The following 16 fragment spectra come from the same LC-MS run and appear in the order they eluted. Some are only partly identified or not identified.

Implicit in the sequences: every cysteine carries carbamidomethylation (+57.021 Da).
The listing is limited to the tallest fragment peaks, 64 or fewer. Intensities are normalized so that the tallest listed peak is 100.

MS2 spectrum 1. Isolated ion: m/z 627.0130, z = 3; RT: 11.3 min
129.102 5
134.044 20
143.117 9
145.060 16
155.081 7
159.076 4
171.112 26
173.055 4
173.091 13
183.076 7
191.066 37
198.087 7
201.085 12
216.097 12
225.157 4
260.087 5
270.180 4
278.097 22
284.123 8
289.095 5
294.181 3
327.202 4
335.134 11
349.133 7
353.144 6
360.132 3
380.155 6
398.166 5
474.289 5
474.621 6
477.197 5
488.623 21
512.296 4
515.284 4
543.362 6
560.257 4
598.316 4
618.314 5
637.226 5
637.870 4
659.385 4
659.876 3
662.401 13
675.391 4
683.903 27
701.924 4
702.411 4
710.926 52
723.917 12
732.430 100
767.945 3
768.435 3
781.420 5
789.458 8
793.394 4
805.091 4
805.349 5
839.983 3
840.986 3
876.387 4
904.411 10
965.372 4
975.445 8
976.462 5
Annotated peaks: {"y4": 543.36, "y11++": 683.90, "y12++ +P": 732.43, "y13++ +N": 789.46, "y14++ +T": 839.98, "b2 +EA": 201.09, "b14++": 781.42, "y11-NH3++": 675.39, "y12-NH3++": 723.92, "b2-H2O": 183.08, "b3-H2O": 284.12, "b4-H2O": 398.17, "a2": 173.09, "int(PPV)": 294.18}
Peptide: EATNPPVIQEEKPKKK[Carbamyl], 0.25; alternatively EATNPPVIQEEKPKK[Carbamyl]K, 0.10; alternatively EATNPPVIQEEKPK[Carbamyl]KK, 0.05
Same sequence; the site is what is uncertain.

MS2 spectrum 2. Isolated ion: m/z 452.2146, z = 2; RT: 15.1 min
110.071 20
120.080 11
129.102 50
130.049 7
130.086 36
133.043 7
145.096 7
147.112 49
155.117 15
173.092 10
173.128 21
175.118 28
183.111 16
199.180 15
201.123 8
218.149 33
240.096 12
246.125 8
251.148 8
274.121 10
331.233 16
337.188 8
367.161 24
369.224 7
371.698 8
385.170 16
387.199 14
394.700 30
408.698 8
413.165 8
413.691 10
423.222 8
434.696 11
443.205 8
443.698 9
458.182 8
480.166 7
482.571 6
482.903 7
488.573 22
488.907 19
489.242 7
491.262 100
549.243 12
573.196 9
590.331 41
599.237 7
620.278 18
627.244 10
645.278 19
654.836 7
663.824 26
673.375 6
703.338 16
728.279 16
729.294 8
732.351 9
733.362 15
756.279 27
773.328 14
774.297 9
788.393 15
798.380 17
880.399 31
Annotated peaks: {"y1 +K": 147.11, "y2 +A": 218.15, "y3 +L": 331.23, "y4 +C": 491.26, "y5 +V": 590.33, "y6++ +T[Dehydrated]": 337.19, "y7 +D": 788.39, "y7++": 394.70, "b4": 413.17, "b5 +C": 573.20, "y1-H2O": 129.10, "y1-NH3": 130.09, "y2-NH3": 201.12, "a4": 385.17, "parent-H2O++": 443.21, "parent-NH3++": 443.70, "imm. C(cam)": 133.04}
Peptide: DDT[Dehydrated]VCLAK, 0.75; alternatively DD[Dehydrated]TVCLAK, 0.10; alternatively D[Dehydrated]DTVCLAK, 0.05
Same sequence; the site is what is uncertain.

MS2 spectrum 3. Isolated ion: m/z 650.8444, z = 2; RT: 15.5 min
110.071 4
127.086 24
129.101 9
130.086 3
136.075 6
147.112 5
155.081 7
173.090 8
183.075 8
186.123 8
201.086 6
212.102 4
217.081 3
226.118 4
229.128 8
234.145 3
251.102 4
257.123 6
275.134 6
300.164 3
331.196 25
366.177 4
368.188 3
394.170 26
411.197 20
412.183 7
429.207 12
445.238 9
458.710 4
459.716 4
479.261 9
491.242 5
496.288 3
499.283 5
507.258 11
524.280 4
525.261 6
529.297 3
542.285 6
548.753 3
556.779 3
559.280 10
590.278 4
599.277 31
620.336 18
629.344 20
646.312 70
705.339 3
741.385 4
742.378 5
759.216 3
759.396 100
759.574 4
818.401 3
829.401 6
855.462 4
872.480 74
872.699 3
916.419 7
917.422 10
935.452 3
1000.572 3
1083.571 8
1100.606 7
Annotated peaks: {"y1 +K": 147.11, "y2 +S": 234.15, "y3 +P": 331.20, "y4 +N": 445.24, "y5 +N": 559.28, "y6 +S": 646.31, "y7 +L": 759.40, "y8 +I": 872.48, "y10 +GK[Carbamyl]": 1100.61, "b2 +EA": 201.09, "b4 +GK[Carbamyl]": 429.21, "y1-H2O": 129.10, "y1-NH3": 130.09, "y7-H2O": 741.39, "y10-NH3": 1083.57, "b2-H2O": 183.08, "b4-H2O": 411.20, "b4-NH3": 412.18, "b5-H2O": 524.28, "b5-NH3": 525.26, "a2": 173.09, "int(NP)": 212.10, "int(GK[Carbamyl])": 229.13, "int(AGK[Carbamyl])": 300.16}
Peptide: EAGK[Carbamyl]ILSNNPSK, 0.90
Monoisotopic mass: 1299.6783 Da | Error: -3.1 ppm

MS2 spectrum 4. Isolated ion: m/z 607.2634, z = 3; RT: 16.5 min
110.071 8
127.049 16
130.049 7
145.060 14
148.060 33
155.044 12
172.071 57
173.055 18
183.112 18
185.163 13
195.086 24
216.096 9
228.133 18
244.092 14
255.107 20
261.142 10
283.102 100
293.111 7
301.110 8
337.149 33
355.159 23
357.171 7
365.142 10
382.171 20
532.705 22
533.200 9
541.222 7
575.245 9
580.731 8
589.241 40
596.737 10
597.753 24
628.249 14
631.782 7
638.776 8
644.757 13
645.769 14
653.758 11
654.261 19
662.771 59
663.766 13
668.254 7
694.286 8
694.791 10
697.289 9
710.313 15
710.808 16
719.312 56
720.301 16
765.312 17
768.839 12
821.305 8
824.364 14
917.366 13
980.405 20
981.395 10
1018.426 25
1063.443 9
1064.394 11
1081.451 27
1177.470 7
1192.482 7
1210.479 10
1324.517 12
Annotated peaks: {"y1 +E": 148.06, "y2 +L": 261.14, "y5 +HDD": 628.25, "y6 +H": 765.31, "y8 +SQ": 980.41, "y9 +T": 1081.45, "y9++": 541.22, "y10 +E": 1210.48, "y11 +N": 1324.52, "y11++": 662.77, "y12++ +I": 719.31, "y13++ +V": 768.84, "y14++ +Q[Ammonia-loss]": 824.36, "b2 +DG": 173.06, "y1-H2O": 130.05, "y9-H2O": 1063.44, "y9-NH3++": 532.71, "y10-H2O": 1192.48, "y10-H2O++": 596.74, "y11-H2O++": 653.76, "y11-NH3++": 654.26, "y12-H2O++": 710.31, "y12-NH3++": 710.81, "b2-H2O": 155.04, "b4-H2O": 365.14, "a2": 145.06, "imm. H": 110.07}
Peptide: DGQ[Ammonia-loss]VINETSQHHDDLE, 0.45; alternatively DGQVIN[Ammonia-loss]ETSQHHDDLE, 0.20
Same sequence; the site is what is uncertain.

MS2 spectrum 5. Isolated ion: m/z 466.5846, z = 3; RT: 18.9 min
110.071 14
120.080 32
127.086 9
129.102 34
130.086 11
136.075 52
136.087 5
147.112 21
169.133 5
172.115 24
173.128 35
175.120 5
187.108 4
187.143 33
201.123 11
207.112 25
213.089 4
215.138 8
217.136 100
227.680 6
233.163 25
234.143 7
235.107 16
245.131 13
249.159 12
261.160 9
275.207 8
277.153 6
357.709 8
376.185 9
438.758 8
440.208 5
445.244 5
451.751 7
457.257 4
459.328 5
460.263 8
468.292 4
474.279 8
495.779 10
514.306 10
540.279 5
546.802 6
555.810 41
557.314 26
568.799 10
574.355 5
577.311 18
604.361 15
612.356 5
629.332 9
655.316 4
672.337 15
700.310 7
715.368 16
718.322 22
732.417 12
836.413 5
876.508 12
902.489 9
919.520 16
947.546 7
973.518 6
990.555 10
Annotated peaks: {"y1 +K": 147.11, "y2 +K": 275.21, "y4 +AI": 459.33, "y5 +D": 574.36, "y8 +SSK[Carbamyl]": 919.52, "y8++": 460.26, "y9 +A": 990.56, "y9++": 495.78, "y10++ +Y": 577.31, "b2 +MI": 245.13, "y1-H2O": 129.10, "y1-NH3": 130.09, "y8-NH3": 902.49, "y8-NH3++": 451.75, "y10-NH3++": 568.80, "a2": 217.14, "imm. Y": 136.08}
Peptide: MIYASSK[Carbamyl]DAIKK, 0.85
Monoisotopic mass: 1396.7384 Da | Error: -4.6 ppm

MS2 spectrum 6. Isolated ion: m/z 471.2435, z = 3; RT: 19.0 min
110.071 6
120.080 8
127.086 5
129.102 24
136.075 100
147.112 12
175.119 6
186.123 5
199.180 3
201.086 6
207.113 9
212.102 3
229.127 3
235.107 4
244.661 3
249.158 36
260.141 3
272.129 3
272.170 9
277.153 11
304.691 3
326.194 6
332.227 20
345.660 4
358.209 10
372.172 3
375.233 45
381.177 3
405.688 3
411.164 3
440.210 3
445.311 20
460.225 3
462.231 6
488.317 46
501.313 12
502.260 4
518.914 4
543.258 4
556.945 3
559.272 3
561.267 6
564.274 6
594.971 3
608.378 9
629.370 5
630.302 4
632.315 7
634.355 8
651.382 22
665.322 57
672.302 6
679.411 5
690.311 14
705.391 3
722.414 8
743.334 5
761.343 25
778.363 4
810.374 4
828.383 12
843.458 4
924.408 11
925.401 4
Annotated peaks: {"y1 +K": 147.11, "y3 +GK[Carbamyl]": 375.23, "y4 +L": 488.32, "y4++": 244.66, "y5 +Y": 651.38, "y5++": 326.19, "y6 +A": 722.41, "b2 +MK": 260.14, "b5 +ETA": 561.27, "b6 +E": 690.31, "b6++": 345.66, "b7 +A": 761.34, "b7++": 381.18, "b8 +Y": 924.41, "y1-H2O": 129.10, "y3-NH3": 358.21, "y5-NH3": 634.36, "y6-NH3": 705.39, "b5-H2O": 543.26, "b5-H2O++": 272.13, "b6-H2O": 672.30, "b7-H2O": 743.33, "b7-H2O++": 372.17, "int(AE)": 201.09, "int(AY-CO)": 207.11, "int(GK[Carbamyl])": 229.13, "int(AY)": 235.11, "int(YL-CO)": 249.16, "int(YL)": 277.15, "imm. Y": 136.08}
Peptide: MKETAEAYLGK[Carbamyl]K, 0.90
Monoisotopic mass: 1410.7177 Da | Error: -6.4 ppm

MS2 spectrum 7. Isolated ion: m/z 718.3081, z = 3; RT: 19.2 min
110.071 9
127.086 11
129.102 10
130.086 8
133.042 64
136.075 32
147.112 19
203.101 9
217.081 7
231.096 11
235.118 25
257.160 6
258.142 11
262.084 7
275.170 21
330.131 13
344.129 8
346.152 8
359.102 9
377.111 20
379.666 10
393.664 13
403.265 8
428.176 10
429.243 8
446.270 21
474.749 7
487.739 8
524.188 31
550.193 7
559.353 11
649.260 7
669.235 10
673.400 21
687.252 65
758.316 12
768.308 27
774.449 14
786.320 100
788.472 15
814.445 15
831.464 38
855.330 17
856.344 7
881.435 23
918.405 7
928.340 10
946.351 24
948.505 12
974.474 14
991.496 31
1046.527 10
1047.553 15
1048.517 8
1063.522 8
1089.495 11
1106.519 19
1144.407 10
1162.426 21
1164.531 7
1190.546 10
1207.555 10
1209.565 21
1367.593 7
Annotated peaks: {"y1 +K": 147.11, "y2 +Q": 275.17, "y3 +K[Carbamyl]": 446.27, "y4 +L": 559.35, "y5 +N": 673.40, "y6 +T": 774.45, "y7 +G": 831.46, "y8 +C": 991.50, "y9 +D": 1106.52, "y11 +CT": 1367.59, "b2 +HP": 235.12, "b4 +EC": 524.19, "b5 +Y": 687.25, "b5++": 344.13, "b6 +V": 786.32, "b6++": 393.66, "b7 +C": 946.35, "b9 +TD": 1162.43, "y1-H2O": 129.10, "y1-NH3": 130.09, "y2-H2O": 257.16, "y2-NH3": 258.14, "y3-NH3": 429.24, "y7-NH3": 814.45, "y8-NH3": 974.47, "y8-NH3++": 487.74, "y9-NH3": 1089.50, "y10-NH3": 1190.55, "b3-H2O": 346.15, "b6-H2O": 768.31, "b7-H2O": 928.34, "b9-H2O": 1144.41, "int(TD)": 217.08, "int(CT)": 262.08, "int(CTD-H2O)": 359.10, "int(CTD)": 377.11, "int(PECY)": 550.19, "int(PECYV)": 649.26, "imm. H": 110.07, "imm. C(cam)": 133.04, "imm. Y": 136.08}
Peptide: HPECYVCTDCGTNLK[Carbamyl]QK, 0.90
Monoisotopic mass: 2151.9136 Da | Error: -5.2 ppm

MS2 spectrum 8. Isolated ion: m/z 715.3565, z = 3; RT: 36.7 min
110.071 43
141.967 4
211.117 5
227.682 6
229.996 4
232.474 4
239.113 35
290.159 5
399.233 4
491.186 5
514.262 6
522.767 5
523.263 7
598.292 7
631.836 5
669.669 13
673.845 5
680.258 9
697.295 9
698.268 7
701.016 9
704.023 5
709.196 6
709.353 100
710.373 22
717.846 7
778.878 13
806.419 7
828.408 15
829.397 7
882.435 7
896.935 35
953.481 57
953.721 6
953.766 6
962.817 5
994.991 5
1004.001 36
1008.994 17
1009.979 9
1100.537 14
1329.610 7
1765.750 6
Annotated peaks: {"y6": 710.37, "y8 +GD": 882.44, "y10 +AF": 1100.54, "y13 +GGD": 1329.61, "y15++ +GR[Methyl]": 778.88, "y16++ +V": 828.41, "y17++ +H": 896.94, "y17+++": 598.29, "y18++ +L": 953.48, "y19++ +T": 1004.00, "y19+++": 669.67, "b2 +HT": 239.11, "b10++": 522.77, "b14++": 717.85, "y19-H2O++": 994.99, "b7-H2O++": 399.23, "b10-NH3++": 514.26, "a2": 211.12, "parent-H2O+++": 709.35, "imm. H": 110.07}
Peptide: HTLHVGR[Methyl]GGDAFGDTSFLSR, 0.40

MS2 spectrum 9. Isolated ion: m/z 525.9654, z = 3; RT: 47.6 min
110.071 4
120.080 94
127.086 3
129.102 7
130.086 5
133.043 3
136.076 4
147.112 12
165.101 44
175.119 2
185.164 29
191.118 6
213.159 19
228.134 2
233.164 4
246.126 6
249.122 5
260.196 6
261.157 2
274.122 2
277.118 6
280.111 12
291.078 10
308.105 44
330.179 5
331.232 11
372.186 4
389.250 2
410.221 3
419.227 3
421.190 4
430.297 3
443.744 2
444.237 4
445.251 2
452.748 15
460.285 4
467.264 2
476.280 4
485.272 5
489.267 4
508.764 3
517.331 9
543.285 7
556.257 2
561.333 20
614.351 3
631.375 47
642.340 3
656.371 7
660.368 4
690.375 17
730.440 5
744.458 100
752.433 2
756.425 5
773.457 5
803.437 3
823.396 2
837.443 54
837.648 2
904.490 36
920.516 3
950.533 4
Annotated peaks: {"y1 +K": 147.11, "y4 +NLD": 489.27, "y5 +K[Carbamyl]": 660.37, "y6 +I": 773.46, "y7 +F": 920.52, "b6": 543.29, "b7 +I": 656.37, "b8 +F": 803.44, "y1-H2O": 129.10, "y1-NH3": 130.09, "y6-NH3": 756.43, "imm. F": 120.08}
Peptide: KSGVGNIFIK[Carbamyl]NLDK, 0.30; alternatively KSGVGNIFIKNLDK[Carbamyl], 0.05
Same sequence; the site is what is uncertain.

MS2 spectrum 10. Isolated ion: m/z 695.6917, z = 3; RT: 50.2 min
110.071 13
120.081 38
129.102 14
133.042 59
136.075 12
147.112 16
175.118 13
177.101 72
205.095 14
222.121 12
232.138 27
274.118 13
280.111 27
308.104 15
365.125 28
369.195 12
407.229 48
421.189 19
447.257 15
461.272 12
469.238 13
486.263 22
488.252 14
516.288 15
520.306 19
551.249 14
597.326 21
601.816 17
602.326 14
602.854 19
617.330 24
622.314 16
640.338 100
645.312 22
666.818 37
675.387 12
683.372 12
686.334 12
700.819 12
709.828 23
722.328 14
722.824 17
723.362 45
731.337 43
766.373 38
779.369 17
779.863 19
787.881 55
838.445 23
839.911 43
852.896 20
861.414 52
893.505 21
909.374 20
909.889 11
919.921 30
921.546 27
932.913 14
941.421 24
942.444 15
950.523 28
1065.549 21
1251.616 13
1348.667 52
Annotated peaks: {"y1 +K": 147.11, "y3 +PY": 407.23, "y4 +L": 520.31, "y5 +Y": 683.37, "y7 +PL": 893.51, "y7++": 447.26, "y8 +G": 950.52, "y9 +D": 1065.55, "y11 +DA": 1251.62, "y12 +P": 1348.67, "y13++ +P": 723.36, "b4": 486.26, "b6 +PG": 640.34, "b7++ +P": 369.20, "b13++": 645.31, "b16++ +LYL": 839.91, "y1-H2O": 129.10, "b4-NH3": 469.24, "imm. Y": 136.08}
Peptide: K[Carbamyl]KGEPGPPDADGPLYLPYK, 0.50; alternatively KK[Carbamyl]GEPGPPDADGPLYLPYK, 0.35
Same sequence; the site is what is uncertain.

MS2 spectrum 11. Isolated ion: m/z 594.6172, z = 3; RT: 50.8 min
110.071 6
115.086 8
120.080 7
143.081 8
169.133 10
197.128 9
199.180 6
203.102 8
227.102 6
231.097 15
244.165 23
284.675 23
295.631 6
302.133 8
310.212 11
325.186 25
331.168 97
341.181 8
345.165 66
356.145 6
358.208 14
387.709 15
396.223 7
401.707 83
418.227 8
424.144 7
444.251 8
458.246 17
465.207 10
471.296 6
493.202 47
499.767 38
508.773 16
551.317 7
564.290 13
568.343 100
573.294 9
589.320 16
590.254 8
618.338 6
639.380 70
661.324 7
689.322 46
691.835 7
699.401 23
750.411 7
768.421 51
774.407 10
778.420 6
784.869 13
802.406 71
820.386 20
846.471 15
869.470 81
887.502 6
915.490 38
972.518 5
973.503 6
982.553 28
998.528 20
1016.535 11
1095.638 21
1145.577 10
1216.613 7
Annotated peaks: no ion series assigned
Peptide: unknown

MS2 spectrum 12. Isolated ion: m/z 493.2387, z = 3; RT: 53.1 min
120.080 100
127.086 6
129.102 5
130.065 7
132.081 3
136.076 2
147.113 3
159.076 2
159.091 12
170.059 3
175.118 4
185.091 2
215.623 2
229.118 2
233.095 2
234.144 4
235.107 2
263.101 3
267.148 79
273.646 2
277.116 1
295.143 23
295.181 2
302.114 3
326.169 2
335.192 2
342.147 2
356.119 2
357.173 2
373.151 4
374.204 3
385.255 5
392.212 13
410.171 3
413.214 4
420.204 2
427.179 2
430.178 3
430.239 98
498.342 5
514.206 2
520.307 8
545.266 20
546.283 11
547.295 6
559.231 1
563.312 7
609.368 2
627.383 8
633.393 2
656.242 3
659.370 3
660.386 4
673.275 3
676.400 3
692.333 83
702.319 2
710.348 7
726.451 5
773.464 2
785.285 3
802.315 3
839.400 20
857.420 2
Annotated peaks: {"y1 +K": 147.11, "y2 +S": 234.14, "y3 +T": 335.19, "y4 +G": 392.21, "y5 +K[Carbamyl]": 563.31, "y6 +L": 676.40, "b2 +WD": 302.11, "b3 +A": 373.15, "b4 +W": 559.23, "b5 +N": 673.28, "b6 +E": 802.32, "y1-H2O": 129.10, "y4-H2O": 374.20, "y5-NH3": 546.28, "y5-NH3++": 273.65, "y6-NH3": 659.37, "b5-NH3": 656.24, "b6-NH3": 785.29, "imm. W": 159.09}
Peptide: WDAWNELK[Carbamyl]GTSK, 0.40

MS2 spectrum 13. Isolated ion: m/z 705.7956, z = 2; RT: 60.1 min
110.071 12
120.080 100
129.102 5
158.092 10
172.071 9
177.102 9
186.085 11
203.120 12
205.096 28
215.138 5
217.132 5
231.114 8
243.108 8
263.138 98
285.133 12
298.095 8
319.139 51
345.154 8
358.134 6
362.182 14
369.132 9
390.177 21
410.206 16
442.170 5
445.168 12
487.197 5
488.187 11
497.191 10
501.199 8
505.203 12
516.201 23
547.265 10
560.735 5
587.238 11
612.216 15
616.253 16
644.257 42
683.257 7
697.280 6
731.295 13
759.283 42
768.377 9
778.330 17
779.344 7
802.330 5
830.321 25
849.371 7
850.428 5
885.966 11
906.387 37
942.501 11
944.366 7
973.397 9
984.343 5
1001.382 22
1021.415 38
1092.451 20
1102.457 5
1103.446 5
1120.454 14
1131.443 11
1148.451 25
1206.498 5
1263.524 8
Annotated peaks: {"y2 +PF": 263.14, "y3 +F": 410.21, "y4 +H": 547.27, "y6 +AC": 778.33, "y7 +A": 849.37, "y8 +G": 906.39, "y9 +D": 1021.42, "y10 +A": 1092.45, "y11 +N": 1206.50, "y12 +G": 1263.52, "b2 +FG": 205.10, "b3 +N": 319.14, "b4 +A": 390.18, "b5 +D": 505.20, "b10": 1001.38, "b10++": 501.20, "b11 +F": 1148.45, "b5-H2O": 487.20, "a2": 177.10, "a4": 362.18, "a10": 973.40, "a11": 1120.45, "parent-NH3++": 697.28, "int(NA-CO)": 158.09, "int(GN)": 172.07, "int(NA)": 186.09, "int(GNA)": 243.11, "int(HF)": 285.13, "int(CH)": 298.10, "int(GNAD)": 358.13, "int(ACH)": 369.13, "int(ACHF)": 516.20, "imm. H": 110.07, "imm. F": 120.08}
Peptide: FGNADGAACHFPF, 0.99
Monoisotopic mass: 1409.5823 Da | Error: -4.0 ppm | Specificity: one end was not made by the enzyme

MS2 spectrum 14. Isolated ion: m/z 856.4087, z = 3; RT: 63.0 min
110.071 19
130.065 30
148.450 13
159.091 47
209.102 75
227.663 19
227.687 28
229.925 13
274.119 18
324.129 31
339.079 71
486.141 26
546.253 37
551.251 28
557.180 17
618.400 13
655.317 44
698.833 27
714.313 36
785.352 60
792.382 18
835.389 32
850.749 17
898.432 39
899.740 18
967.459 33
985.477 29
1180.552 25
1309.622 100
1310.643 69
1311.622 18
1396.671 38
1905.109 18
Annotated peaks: {"y6": 546.25, "y13": 1309.62, "y13++": 655.32, "y14 +S": 1396.67, "y14++": 698.83, "y16++ +SW": 835.39, "b2 +AH": 209.10, "b3 +D": 324.13, "b6 +GGI": 551.25, "b7 +Y": 714.31, "b8 +A": 785.35, "b9 +I": 898.43, "b10 +S": 985.48, "b10-H2O": 967.46, "parent-NH3+++": 850.75, "int(SW)": 274.12, "imm. H": 110.07, "imm. W": 159.09}
Peptide: AHDGGIYAISWSPDSTHLLSASGD[Dehydrated]K, 0.15; alternatively AHDGGIYAISWSPDSTHLLSAS[Dehydrated]GDK, 0.10; alternatively AHDGGIYAISWSPDSTHLLS[Dehydrated]ASGDK, 0.10
Same sequence; the site is what is uncertain.

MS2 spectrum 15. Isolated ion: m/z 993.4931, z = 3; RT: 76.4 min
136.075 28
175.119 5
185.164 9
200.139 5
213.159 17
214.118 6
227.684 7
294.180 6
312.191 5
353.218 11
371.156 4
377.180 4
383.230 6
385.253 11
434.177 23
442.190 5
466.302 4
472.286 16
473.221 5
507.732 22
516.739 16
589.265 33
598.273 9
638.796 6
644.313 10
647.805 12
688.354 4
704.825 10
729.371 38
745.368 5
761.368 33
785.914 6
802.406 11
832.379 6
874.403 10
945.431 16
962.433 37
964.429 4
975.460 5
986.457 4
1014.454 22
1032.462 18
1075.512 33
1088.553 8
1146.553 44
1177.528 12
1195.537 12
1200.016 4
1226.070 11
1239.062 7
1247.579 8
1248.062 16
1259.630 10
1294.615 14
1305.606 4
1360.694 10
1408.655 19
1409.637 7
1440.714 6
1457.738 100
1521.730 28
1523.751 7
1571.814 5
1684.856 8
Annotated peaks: {"y1 +R": 175.12, "y3 +PL": 385.25, "y4 +S": 472.29, "y6 +TD": 688.35, "y7 +N": 802.41, "y8 +C": 962.43, "y9 +L": 1075.51, "y10 +A": 1146.55, "y11 +I": 1259.63, "y12 +T": 1360.69, "y13 +P": 1457.74, "y13++": 729.37, "y14++ +L": 785.91, "y15 +N": 1684.86, "b4": 434.18, "b6 +PL": 644.31, "b7 +T": 745.37, "b8 +E": 874.40, "b9 +A": 945.43, "b9++": 473.22, "b10 +S": 1032.46, "b10++": 516.74, "b11 +Y": 1195.54, "b11++": 598.27, "b12 +V": 1294.62, "b12++": 647.81, "b13 +N": 1408.66, "b13++": 704.83, "b14 +L": 1521.73, "b14++": 761.37, "y13-NH3": 1440.71, "b10-H2O": 1014.45, "b10-H2O++": 507.73, "b11-H2O": 1177.53, "b11-H2O++": 589.27, "b12-H2O++": 638.80, "int(VN)": 214.12, "int(PLT-H2O)": 294.18, "int(PLT)": 312.19, "int(YVN)": 377.18, "int(PTIA)": 383.23, "imm. Y": 136.08}
Peptide: AD[Dehydrated]HQPLTEASYVNLPTIALCNTDSPLR, 0.85
Monoisotopic mass: 2977.4604 Da | Error: -1.0 ppm

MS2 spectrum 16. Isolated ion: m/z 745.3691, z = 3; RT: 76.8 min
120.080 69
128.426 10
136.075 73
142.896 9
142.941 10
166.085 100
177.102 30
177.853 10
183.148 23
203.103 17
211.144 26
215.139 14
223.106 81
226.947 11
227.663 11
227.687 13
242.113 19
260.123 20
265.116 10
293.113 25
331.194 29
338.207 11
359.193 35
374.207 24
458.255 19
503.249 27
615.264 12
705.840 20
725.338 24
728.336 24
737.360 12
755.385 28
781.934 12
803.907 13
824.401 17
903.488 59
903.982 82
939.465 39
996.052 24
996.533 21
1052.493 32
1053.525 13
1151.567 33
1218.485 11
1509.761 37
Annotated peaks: {"y1 +F": 166.09, "y2 +G": 223.11, "y6": 725.34, "b2 +TT": 203.10, "b3 +G": 260.12, "b4 +V": 359.19, "b5 +V": 458.26, "b15++": 705.84, "b16 +V": 1509.76, "b16++": 755.39, "b17++ +P": 803.91, "b3-H2O": 242.11, "a4": 331.19, "int(PI-CO)": 183.15, "int(PI)": 211.14, "int(YE-CO)": 265.12, "int(YE)": 293.11, "int(PIY)": 374.21, "int(PIYE)": 503.25, "imm. F": 120.08, "imm. Y": 136.08}
Peptide: TTGVVLDSGDGVTHAVPIYEGF, 0.90
Monoisotopic mass: 2233.0903 Da | Error: -2.1 ppm | Specificity: one end was not made by the enzyme

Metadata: The sample was sourced from Homo sapiens. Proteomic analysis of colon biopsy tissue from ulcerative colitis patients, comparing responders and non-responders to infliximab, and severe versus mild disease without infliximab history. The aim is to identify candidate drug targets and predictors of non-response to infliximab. The digesting enzyme was trypsin. Instrument used: Orbitrap Exploris 480. Fragmentation used: HCD.